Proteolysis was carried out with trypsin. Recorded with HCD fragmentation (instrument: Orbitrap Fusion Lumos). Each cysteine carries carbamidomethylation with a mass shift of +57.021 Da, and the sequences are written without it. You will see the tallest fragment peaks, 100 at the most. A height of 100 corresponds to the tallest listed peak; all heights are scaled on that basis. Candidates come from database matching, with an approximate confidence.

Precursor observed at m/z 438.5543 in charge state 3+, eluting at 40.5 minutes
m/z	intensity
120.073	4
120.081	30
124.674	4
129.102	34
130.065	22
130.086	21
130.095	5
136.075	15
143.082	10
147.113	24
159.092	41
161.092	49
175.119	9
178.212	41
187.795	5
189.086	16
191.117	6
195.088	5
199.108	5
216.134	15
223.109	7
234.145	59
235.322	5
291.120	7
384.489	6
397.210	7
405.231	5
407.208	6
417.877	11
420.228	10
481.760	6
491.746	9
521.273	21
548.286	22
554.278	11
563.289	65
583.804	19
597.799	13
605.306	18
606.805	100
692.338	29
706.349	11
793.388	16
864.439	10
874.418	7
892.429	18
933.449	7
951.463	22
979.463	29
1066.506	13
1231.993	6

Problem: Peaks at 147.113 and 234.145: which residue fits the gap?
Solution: The separation is 87.032, consistent with serine (S) at residue mass 87.032.

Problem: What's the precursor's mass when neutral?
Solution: From (m/z − 1.00728) × 3 we get 1312.641 Da.

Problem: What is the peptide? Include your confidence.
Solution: TSYRIGDTWSK
Reliability: firm

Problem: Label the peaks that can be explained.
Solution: 147.113 y1; 234.145 y2; 420.228 y3; 521.273 y4; 481.760 y8(2+); 563.289 y9(2+); 606.805 y10(2+); 189.086 b2; 793.388 b7; 129.102 y1-H2O; 130.086 y1-NH3; 216.134 y2-H2O; 554.278 y9-H2O(2+); 597.799 y10-H2O(2+); 161.092 a2; 407.208 int SYR; 136.075 imm Y; 159.092 imm W

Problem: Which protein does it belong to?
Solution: Fibronectin (FN1, G7N8U7), residues 238 to 248.

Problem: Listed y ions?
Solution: y1, y2, y3, y4, y8, y9 and y10.

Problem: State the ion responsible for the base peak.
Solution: The peak at m/z 606.805 is y10(2+): the last 10 residues (SYRIGDTWSK), charge 2+.